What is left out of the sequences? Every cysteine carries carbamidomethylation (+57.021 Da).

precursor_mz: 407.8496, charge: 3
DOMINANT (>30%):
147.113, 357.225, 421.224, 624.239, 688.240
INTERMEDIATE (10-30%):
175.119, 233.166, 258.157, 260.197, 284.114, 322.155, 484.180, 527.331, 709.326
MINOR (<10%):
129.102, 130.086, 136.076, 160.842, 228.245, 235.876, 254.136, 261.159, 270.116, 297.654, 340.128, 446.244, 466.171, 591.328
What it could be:
1) DSHGSM(+15.99)GLVM(+15.99)R | 0.99
Mods: oxidation on M6 and oxidation on M10
Molecular formula: C47H80N16O18S2
Precursor error: -0.7 ppm
Bonds covered: 7 of 10
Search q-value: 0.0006
Protein match: Regulator of chromosome condensation-like (LOC113505125, A0A7E5WT37)
Protein positions: 158-168
Species: Trichoplusia ni
Ion assignments: 175.12 y(1), 322.16 y(2), 421.22 y(3), 591.33 y(5), 340.13 b(3), 484.18 b(5), 688.24 b(7), 258.16 y(2)-CH4SO, 357.23 y(3)-CH4SO, 527.33 y(5)-CH4SO, 466.17 b(5)-H2O, 624.24 b(7)-CH4SO

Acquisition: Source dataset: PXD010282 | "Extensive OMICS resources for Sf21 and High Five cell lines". The study covers Spodoptera frugiperda and Trichoplusia ni. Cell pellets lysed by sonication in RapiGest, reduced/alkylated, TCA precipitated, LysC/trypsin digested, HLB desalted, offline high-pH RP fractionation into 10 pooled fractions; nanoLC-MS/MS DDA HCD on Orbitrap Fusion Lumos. Conditions of this sample: strain: High Five; material: cells; extract: tryptic peptides, high pH reversed-phase prefractionated; method: MaxQuant Andromeda peak list, HCD FTMS. Peptides were generated by digestion with trypsin. Charge deconvolution was applied to those fragments whose charge was readable.